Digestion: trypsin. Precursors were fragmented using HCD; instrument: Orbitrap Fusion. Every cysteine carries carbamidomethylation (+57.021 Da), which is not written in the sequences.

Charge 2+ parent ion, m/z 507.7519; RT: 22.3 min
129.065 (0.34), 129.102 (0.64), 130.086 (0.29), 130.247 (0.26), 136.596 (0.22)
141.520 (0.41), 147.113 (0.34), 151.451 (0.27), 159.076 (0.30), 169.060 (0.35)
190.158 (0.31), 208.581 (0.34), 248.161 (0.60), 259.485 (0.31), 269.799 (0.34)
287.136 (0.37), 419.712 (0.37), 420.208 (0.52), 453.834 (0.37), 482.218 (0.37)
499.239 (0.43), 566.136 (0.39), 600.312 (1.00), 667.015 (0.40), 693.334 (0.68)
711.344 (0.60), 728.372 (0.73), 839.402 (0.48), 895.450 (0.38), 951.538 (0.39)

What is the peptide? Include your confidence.
* TGQQNTHTK - 99%

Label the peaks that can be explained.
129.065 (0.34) n/a, 129.102 (0.64) y1-H2O, 130.086 (0.29) y1-NH3, 130.247 (0.26) n/a, 136.596 (0.22) n/a
141.520 (0.41) n/a, 147.113 (0.34) y1, 151.451 (0.27) n/a, 159.076 (0.30) b2, 169.060 (0.35) n/a
190.158 (0.31) n/a, 208.581 (0.34) n/a, 248.161 (0.60) y2, 259.485 (0.31) n/a, 269.799 (0.34) n/a
287.136 (0.37) b3, 419.712 (0.37) y7-H2O²⁺, 420.208 (0.52) y7-NH3²⁺, 453.834 (0.37) n/a, 482.218 (0.37) n/a
499.239 (0.43) prec-NH3²⁺, 566.136 (0.39) n/a, 600.312 (1.00) y5, 667.015 (0.40) n/a, 693.334 (0.68) n/a
711.344 (0.60) y6-NH3, 728.372 (0.73) y6, 839.402 (0.48) y7-NH3, 895.450 (0.38) y8-H2O, 951.538 (0.39) n/a